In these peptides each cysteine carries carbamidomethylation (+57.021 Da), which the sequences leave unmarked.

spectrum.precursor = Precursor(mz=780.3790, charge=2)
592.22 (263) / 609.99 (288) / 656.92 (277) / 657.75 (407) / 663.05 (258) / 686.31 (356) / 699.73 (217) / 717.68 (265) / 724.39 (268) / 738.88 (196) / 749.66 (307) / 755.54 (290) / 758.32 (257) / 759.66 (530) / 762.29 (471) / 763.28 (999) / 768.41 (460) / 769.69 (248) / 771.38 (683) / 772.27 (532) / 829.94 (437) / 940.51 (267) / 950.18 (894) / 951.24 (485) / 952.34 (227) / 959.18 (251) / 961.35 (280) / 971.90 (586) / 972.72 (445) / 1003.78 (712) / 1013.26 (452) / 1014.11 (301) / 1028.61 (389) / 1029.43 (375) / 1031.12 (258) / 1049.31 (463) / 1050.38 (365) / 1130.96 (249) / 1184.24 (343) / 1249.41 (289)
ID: YM(+15.99)TVVGGTGDFLGAR
Chance of being right: 90%
Modifications: oxidation on M2
Molecular formula: C68H106N18O22S
Calculated monoisotopic mass: 1558.7450 Da
Precursor mass error: -1.0 ppm
Bond coverage: 3 of 14
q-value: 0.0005
Source protein: Dirigent protein (KP509_02G109500, A0A8T2VHM7)
Residues: 145-159
Protein's organism: Ceratopteris richardii
Order not fixed by the main ion series: Y1-M2, T3-V4, G6-R15
Marked peaks: [(950.18, "y10"), (1049.31, "y11"), (1249.41, "y13"), (609.99, "b5"), (592.22, "b5-H2O"), (771.38, "parent-H2O(2+)"), (951.24, "y10 iso1"), (1050.38, "y11 iso1")]

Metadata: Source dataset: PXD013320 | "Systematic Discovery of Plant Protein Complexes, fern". The sample analysed here came from Ceratopteris richardii. Sample details: run type: fraction series; material: frond extract; extract: native extract, size exclusion chromatography. Digestion protease: trypsin. Instrument: Orbitrap Fusion. The fragment scans are low resolution (about ±0.5 m/z).